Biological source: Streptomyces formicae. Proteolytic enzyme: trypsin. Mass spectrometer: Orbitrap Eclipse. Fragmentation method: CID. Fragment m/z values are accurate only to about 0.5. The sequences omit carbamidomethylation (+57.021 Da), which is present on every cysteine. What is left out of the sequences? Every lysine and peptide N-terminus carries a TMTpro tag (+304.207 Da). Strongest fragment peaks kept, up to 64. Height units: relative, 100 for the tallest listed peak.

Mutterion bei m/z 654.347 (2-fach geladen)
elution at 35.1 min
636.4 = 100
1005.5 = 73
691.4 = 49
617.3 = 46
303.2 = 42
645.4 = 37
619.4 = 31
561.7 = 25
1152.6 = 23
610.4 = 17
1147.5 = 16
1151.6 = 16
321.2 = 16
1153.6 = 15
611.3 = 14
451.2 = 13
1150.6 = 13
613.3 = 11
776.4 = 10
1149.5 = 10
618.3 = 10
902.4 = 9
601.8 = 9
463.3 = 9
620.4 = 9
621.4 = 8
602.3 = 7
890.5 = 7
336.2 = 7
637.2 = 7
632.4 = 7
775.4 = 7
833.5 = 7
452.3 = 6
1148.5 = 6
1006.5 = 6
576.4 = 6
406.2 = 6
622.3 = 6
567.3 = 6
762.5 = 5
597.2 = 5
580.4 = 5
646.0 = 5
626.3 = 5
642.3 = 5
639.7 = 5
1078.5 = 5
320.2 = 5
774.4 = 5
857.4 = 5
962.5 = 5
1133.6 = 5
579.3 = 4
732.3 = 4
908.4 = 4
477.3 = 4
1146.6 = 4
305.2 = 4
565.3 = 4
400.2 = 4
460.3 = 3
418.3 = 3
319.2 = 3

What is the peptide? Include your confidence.
TAVDAAGDGAR
P(correct): 99%

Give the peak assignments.
y3 at 303.2, y4-H2O at 400.2, b1 at 406.2, y4 at 418.3, b2 at 477.3, b3 at 576.4, y7 at 617.3, y7+i at 618.3, precursor-H2O²⁺ at 645.4, b4 at 691.4, y8 at 732.3, b5 at 762.5, b6 at 833.5, b7 at 890.5, y10 at 902.4, b8 at 1005.5, b8+i at 1006.5, b10 at 1133.6

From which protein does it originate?
1-pyrroline-4-hydroxy-2-carboxylate deaminase (KY5_6954c, A0A291QK70), residues 72 to 82.

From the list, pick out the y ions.
y3, y4, y7, y8 and y10.

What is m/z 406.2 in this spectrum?
That's b1 at m/z 406.2, in other words the first residue (T), charge 1+.

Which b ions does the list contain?
b1, b2, b3, b4, b5, b6, b7, b8 and b10.